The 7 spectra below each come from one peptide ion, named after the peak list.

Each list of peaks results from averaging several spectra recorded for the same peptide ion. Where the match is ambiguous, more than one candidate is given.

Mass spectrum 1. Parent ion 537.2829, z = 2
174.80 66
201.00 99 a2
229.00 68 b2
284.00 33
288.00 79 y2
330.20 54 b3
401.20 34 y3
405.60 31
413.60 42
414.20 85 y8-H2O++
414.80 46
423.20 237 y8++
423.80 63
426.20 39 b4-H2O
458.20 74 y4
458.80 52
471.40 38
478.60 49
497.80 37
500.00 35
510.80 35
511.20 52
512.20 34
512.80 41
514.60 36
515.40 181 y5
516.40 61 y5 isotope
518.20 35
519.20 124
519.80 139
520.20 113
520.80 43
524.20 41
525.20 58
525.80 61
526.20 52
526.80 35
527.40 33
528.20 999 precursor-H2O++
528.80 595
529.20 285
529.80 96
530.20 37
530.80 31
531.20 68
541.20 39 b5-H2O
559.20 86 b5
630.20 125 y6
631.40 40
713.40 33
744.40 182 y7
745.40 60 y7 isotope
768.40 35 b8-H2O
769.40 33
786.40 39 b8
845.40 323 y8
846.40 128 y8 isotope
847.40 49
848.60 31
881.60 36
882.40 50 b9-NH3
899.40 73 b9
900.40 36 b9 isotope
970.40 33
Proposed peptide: DLTNDGGLLR
Confidence: firm
Calculated mass: 1072.5513 Da
Cleavages seen: 8 of 9

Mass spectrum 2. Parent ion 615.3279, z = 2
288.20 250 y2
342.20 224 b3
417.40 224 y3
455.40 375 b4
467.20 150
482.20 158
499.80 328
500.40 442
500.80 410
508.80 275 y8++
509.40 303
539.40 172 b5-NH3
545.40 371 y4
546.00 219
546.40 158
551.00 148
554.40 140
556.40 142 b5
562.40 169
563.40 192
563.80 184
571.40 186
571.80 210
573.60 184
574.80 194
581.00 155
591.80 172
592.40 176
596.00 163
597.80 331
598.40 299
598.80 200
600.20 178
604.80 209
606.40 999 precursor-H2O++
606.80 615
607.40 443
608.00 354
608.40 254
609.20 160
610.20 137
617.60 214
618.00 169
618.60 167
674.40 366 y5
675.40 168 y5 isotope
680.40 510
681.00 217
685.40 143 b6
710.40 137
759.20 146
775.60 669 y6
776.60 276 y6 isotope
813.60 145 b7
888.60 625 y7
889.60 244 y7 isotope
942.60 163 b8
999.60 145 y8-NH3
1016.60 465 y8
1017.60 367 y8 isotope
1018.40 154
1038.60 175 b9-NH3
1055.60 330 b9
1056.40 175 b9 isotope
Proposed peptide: NVQLTEQEIR
Confidence: firm
Calculated mass: 1228.6412 Da
Cleavages seen: 8 of 9

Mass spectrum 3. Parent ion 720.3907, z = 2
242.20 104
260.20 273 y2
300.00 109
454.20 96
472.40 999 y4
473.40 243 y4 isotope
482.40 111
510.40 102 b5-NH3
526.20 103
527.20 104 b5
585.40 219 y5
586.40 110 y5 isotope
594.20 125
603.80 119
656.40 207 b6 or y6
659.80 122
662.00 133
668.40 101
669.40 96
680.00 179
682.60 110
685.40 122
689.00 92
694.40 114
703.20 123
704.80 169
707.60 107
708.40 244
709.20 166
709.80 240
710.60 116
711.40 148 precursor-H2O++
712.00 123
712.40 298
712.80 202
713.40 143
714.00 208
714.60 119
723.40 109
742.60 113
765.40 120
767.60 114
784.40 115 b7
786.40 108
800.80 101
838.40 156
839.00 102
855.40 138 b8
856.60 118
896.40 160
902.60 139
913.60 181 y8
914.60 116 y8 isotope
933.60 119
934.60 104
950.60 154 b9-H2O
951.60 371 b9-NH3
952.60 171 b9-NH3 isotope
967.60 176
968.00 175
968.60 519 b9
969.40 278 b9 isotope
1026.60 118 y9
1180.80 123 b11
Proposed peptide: IGENLEQALPDLK
Confidence: firm
Calculated mass: 1438.7668 Da
Cleavages seen: 6 of 12

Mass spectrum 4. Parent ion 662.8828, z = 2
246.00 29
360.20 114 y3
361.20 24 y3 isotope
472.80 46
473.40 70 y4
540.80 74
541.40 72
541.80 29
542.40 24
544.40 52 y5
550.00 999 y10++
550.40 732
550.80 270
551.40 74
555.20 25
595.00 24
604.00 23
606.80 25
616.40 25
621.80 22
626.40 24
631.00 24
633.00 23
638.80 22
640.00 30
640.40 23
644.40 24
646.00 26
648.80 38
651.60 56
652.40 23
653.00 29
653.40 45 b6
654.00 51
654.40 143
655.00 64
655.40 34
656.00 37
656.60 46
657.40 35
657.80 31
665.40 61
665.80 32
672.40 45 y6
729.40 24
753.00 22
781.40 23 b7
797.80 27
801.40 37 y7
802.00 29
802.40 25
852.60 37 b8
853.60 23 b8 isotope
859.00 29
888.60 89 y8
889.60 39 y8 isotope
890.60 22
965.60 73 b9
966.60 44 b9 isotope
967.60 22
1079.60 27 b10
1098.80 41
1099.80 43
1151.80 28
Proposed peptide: LLPLSEQAINAR
Confidence: firm
Calculated mass: 1323.7510 Da
Cleavages seen: 8 of 11

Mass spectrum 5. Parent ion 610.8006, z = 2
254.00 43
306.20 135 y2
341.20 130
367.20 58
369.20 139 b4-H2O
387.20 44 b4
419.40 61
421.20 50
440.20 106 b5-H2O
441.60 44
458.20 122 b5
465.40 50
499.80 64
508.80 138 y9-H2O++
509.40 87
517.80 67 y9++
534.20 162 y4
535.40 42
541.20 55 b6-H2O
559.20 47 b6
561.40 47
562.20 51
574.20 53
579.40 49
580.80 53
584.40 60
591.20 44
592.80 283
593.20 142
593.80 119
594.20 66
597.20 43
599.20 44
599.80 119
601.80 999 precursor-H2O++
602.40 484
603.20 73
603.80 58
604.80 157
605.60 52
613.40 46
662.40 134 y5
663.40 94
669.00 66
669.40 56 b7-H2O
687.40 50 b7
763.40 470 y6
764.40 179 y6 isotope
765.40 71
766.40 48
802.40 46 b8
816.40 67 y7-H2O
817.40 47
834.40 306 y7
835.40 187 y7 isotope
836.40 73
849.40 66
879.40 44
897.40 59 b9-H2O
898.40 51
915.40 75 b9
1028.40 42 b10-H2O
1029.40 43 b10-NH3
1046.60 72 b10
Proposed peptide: ADSLATQDLMR
Confidence: firm
Calculated mass: 1219.5867 Da
Cleavages seen: 8 of 10

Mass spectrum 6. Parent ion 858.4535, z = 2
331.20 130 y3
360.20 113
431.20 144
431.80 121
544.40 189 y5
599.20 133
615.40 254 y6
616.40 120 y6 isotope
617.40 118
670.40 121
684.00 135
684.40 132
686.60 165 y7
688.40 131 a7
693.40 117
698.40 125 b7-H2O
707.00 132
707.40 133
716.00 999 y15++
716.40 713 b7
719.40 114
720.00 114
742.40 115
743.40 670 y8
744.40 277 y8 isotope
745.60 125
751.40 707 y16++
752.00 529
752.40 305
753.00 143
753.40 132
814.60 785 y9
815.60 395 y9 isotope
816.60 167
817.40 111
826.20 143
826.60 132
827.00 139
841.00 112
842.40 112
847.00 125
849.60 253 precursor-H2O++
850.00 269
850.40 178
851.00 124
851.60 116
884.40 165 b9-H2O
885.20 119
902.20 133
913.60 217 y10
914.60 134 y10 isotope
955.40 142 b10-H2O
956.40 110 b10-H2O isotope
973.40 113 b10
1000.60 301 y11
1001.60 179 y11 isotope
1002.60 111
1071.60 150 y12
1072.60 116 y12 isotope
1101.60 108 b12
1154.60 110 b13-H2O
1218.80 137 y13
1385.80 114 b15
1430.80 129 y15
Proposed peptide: ITAPDM[+15.9949]ASVAGAANVAIK
Confidence: firm
Calculated mass: 1714.8924 Da
Cleavages seen: 12 of 17

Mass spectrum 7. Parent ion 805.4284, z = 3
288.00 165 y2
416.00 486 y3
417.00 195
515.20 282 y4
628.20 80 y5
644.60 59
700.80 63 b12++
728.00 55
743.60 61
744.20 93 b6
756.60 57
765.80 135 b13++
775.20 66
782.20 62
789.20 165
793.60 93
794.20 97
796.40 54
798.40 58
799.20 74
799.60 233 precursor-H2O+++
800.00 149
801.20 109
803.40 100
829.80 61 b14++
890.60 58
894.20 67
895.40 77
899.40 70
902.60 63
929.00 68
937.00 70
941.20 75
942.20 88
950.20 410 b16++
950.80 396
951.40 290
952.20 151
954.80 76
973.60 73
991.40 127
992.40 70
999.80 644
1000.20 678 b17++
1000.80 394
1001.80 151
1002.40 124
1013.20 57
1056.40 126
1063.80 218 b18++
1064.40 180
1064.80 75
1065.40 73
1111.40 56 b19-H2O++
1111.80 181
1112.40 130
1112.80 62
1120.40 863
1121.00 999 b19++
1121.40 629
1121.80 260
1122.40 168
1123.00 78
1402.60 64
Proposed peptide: QLM[+15.9949]NLQTQVTNLEEQIVQLR
Confidence: good
Calculated mass: 2413.2635 Da
Cleavages seen: 9 of 19

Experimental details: The sample analysed here came from Danio rerio. Fragmentation technique: CID. The fragment scans are low resolution (about ±0.5 m/z).